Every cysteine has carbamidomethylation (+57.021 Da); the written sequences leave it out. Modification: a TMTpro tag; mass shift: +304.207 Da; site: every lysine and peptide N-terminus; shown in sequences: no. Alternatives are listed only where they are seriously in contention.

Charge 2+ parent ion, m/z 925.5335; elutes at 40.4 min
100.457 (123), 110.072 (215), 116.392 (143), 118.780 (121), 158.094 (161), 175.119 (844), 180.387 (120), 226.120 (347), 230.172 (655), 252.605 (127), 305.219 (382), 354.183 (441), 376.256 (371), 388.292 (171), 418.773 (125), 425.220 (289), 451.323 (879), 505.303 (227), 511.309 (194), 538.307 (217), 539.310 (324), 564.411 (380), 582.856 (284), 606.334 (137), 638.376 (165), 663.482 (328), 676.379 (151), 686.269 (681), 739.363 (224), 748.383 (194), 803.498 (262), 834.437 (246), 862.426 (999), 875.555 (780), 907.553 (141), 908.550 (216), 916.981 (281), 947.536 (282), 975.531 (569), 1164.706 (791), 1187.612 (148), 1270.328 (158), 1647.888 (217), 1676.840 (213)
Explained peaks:
- y1, 451.323
- y2, 564.411
- y3, 663.482
- y5, 875.555
- b1, 376.256
- b2, 505.303
- b4, 748.383
- b5, 862.426
- b6, 975.531
- b8, 1187.612
- a3, 606.334
- a5, 834.437
- intact tag, 305.219
Proposed sequence: AEENNLPDVLK (prob. 0.99)
Modifications: only the fixed ones; Formula: C69[13C]14H138N16[15N]4O26; Precursor mass error: +4.4 ppm; Explained intensity: 39%; Backbone bonds with an ion: 8 of 10; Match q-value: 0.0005; Protein: Prolyl 3-hydroxylase OGFOD1 (Ogfod1, Q3U0K8); Residues: 332-342; Taxon: Mus musculus; Observed mass: 1849.052 Da; Residues the ladder does not order: E3-N4, P7-D8

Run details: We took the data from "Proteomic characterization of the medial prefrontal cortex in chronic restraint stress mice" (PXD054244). The biological material was derived from Mus musculus. The sample: material: medial prefrontal cortex. Proteolysis: trypsin. Data acquired on Orbitrap Fusion Lumos.